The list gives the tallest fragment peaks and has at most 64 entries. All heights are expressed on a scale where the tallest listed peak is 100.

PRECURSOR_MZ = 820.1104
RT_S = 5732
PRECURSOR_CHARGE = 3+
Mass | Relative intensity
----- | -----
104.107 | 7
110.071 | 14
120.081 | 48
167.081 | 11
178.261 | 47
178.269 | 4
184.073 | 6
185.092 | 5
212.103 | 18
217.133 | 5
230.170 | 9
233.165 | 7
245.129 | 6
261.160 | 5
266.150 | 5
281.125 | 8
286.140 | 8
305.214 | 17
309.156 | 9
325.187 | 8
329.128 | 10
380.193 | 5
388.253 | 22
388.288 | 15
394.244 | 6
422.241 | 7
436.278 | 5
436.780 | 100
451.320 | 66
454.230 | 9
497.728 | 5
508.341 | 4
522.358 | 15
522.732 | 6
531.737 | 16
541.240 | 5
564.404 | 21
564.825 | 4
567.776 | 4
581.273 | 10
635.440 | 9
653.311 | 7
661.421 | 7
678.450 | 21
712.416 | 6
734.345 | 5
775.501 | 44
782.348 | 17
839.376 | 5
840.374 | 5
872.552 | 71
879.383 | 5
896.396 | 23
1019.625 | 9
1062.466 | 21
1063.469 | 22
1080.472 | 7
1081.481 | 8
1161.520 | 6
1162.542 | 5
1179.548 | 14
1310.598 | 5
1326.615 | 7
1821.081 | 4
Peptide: C(+57.02)PAPNLEGGPSVFIFPPNIK(+304.21), probability 99%
Modifications: carbamidomethylation on C1 and a TMTpro tag on K20; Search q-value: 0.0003; Neutral mass: 2457.309 Da; Stretches of unproven order: C1-A3, P4-L6, P10-S11
Annotation:
| m/z | ion |
|---|---|
| 451.320 | y1 |
| 564.404 | y2 |
| 678.450 | y3 |
| 775.501 | y4 |
| 388.253 | y4++ |
| 872.552 | y5 |
| 436.780 | y5++ |
| 1019.625 | y6 |
| 329.128 | b3 |
| 653.311 | b6 |
| 782.348 | b7 |
| 839.376 | b8 |
| 896.396 | b9 |
| 1080.472 | b11 |
| 1179.548 | b12 |
| 1326.615 | b13 |
| 661.421 | y3-NH3 |
| 1062.466 | b11-H2O |
| 167.081 | int. PS-H2O |
| 185.092 | int. PS |
| 212.103 | int. PN |
| 217.133 | int. FP-CO |
| 233.165 | int. FI-CO |
| 245.129 | int. FP |
| 261.160 | int. FI |
| 266.150 | int. PAP |
| 309.156 | int. PPN |
| 325.187 | int. PNL |
| 380.193 | int. PAPN |
| 422.241 | int. PPNI |
| 454.230 | int. PNLE |
| 120.081 | imm(F) |
| 305.214 | intact tag |
| 1063.469 | b11-H2O isotope |
| 1081.481 | b11 isotope |

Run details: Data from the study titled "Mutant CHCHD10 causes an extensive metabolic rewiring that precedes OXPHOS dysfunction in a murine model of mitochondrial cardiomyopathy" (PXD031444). Taxonomy: Mus musculus. Sample details: material: heart. Proteolytic enzyme: trypsin. Instrument = Orbitrap Fusion Lumos; fragmentation = HCD.